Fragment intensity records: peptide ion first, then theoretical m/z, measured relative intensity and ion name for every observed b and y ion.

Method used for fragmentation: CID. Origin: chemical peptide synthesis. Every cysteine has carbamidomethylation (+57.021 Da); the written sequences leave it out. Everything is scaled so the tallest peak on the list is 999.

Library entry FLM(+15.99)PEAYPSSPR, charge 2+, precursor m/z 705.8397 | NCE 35
(261.160 15) = b2+
(272.172 17) = y2+
(353.680 1) = y6++
(359.204 9) = y3+
(389.198 1) = y7++
(408.195 187) = b3+
(446.236 13) = y4+
(453.719 1) = y8++
(502.246 20) = y9++
(505.248 4) = b4+
(543.289 338) = y5+
(575.763 571) = y10++
(634.291 31) = b5+
(706.352 1) = y6+
(777.389 68) = y7+
(868.391 200) = b7+
(906.432 19) = y8+
(965.444 8) = b8+
(1003.484 999) = y9+
(1052.476 9) = b9+
(1139.508 18) = b10+
(1150.520 44) = y10+
(1236.561 1) = b11+
(1263.604 1) = y11+

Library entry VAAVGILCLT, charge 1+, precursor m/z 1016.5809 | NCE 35
(341.218 12) = b4+
(393.180 18) = y3+
(398.240 15) = b5+
(506.264 39) = y4+
(511.324 136) = b6+
(619.348 16) = y5+
(624.408 229) = b7+
(676.370 93) = y6+
(775.438 147) = y7+
(784.439 468) = b8+
(846.475 149) = y8+
(897.523 999) = b9+
(917.512 5) = y9+

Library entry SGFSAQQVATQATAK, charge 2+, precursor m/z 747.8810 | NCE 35
(218.150 19) = y2+
(292.129 30) = b3+
(319.198 113) = y3+
(379.161 38) = b4+
(390.235 183) = y4+
(395.227 12) = y8++
(450.198 92) = b5+
(459.256 1) = y9++
(518.293 166) = y5+
(523.285 21) = y10++
(558.804 16) = y11++
(578.257 122) = b6+
(602.320 111) = y12++
(619.341 497) = y6+
(690.378 999) = y7+
(704.365 9) = y14++
(706.315 178) = b7+
(789.446 588) = y8+
(805.384 412) = b8+
(876.421 233) = b9+
(917.505 583) = y9+
(977.469 101) = b10+
(1045.564 517) = y10+
(1105.527 155) = b11+
(1116.601 176) = y11+
(1176.564 174) = b12+
(1203.633 139) = y12+
(1277.612 110) = b13+
(1348.649 88) = b14+
(1350.701 3) = y13+

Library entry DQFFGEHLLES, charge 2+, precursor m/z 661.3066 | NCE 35
(235.092 41) = y2+
(244.093 79) = b2+
(299.663 1) = y5++
(348.177 10) = y3+
(364.185 2) = y6++
(391.161 72) = b3+
(431.180 3) = b7++
(461.261 11) = y4+
(466.230 1) = y8++
(487.722 13) = b8++
(538.230 57) = b4+
(539.764 25) = y9++
(544.264 55) = b9++
(595.251 92) = b5+
(598.320 43) = y5+
(603.793 21) = y10++
(608.785 999) = b10++
(724.294 24) = b6+
(727.362 10) = y6+
(784.384 108) = y7+
(861.353 27) = b7+
(931.452 117) = y8+
(974.437 78) = b8+
(1078.520 126) = y9+
(1087.521 338) = b9+
(1216.563 15) = b10+

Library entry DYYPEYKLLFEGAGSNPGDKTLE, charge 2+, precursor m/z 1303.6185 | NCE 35
(362.192 4) = y3+
(442.161 31) = b3+
(490.287 206) = y4+
(539.214 12) = b4+
(544.765 7) = y11++
(573.275 3) = y12++
(605.314 53) = y5+
(662.336 47) = y6+
(668.256 48) = b5+
(711.331 4) = y14++
(731.350 13) = b11++
(759.388 999) = y7+
(759.861 999) = b12++
(795.380 39) = b13++
(823.891 11) = b14++
(824.415 10) = y16++
(831.320 173) = b6+
(867.406 16) = b15++
(873.431 167) = y8+
(888.462 46) = y17++
(924.428 19) = b16++
(959.415 56) = b7+
(960.463 142) = y9+
(969.994 131) = y18++
(1001.465 187) = b18++
(1017.485 462) = y10+
(1034.515 51) = y19++
(1072.499 402) = b8+
(1083.042 728) = y20++
(1088.522 153) = y11+
(1123.026 15) = b20++
(1145.543 891) = y12+
(1173.550 276) = b21++
(1185.583 457) = b9+
(1274.586 387) = y13+
(1332.651 172) = b10+
(1421.654 814) = y14+
(1461.694 270) = b11+
(1518.715 67) = b12+
(1534.738 492) = y15+
(1589.752 169) = b13+
(1646.774 59) = b14+
(1647.822 469) = y16+
(1733.806 122) = b15+
(1775.917 177) = y17+
(1847.849 486) = b16+
(1938.981 92) = y18+
(1944.901 16) = b17+

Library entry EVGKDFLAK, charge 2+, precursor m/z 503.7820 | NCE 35
(147.113 114) = y1+
(218.150 171) = y2+
(229.118 122) = b2+
(286.140 7) = b3+
(297.168 4) = y5++
(331.234 63) = y3+
(361.216 55) = y6++
(389.727 542) = y7++
(414.235 51) = b4+
(439.261 812) = y8++
(478.302 504) = y4+
(529.262 221) = b5+
(593.329 303) = y5+
(676.330 12) = b6+
(721.424 87) = y6+
(778.446 999) = y7+
(789.414 83) = b7+
(860.451 406) = b8+
(877.514 113) = y8+

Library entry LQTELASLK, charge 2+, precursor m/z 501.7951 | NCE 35
(147.113 8) = y1+
(242.150 337) = b2+
(260.197 19) = y2+
(266.179 2) = y5++
(343.198 40) = b3+
(347.229 69) = y3+
(381.224 3) = y7++
(418.266 57) = y4+
(445.253 52) = y8++
(472.240 33) = b4+
(531.350 57) = y5+
(585.324 18) = b5+
(656.361 34) = b6+
(660.393 83) = y6+
(743.393 49) = b7+
(761.440 999) = y7+
(856.477 25) = b8+
(889.499 21) = y8+

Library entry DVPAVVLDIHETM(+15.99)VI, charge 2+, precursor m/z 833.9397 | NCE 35
(312.155 4) = b3+
(378.206 24) = y3+
(383.193 23) = b4+
(479.253 11) = y4+
(482.261 69) = b5+
(487.237 1) = y8++
(581.329 58) = b6+
(593.313 2) = y10++
(608.296 8) = y5+
(645.340 34) = b12++
(678.366 6) = y12++
(694.413 84) = b7+
(718.858 731) = b13++
(726.892 484) = y13++
(745.355 116) = y6+
(768.392 999) = b14++
(776.426 16) = y14++
(809.440 33) = b8+
(858.439 44) = y7+
(922.524 80) = b9+
(973.466 133) = y8+
(1059.583 23) = b10+
(1086.550 97) = y9+
(1185.618 110) = y10+
(1188.626 24) = b11+
(1284.687 14) = y11+
(1289.674 69) = b12+
(1355.724 1) = y12+
(1436.709 114) = b13+
(1452.777 6) = y13+
(1535.777 5) = b14+

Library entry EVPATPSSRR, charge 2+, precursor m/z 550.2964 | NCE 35
(175.119 45) = y1+
(229.118 18) = b2+
(301.672 25) = y5++
(326.171 12) = b3+
(331.220 4) = y2+
(352.196 34) = y6++
(387.714 13) = y7++
(397.208 15) = b4+
(418.252 11) = y3+
(436.241 999) = y8++
(463.241 17) = b9++
(485.775 848) = y9++
(498.256 18) = b5+
(505.284 17) = y4+
(595.309 1) = b6+
(602.337 141) = y5+
(703.385 30) = y6+
(769.373 2) = b8+
(774.422 20) = y7+
(871.474 63) = y8+
(925.474 55) = b9+
(970.543 2) = y9+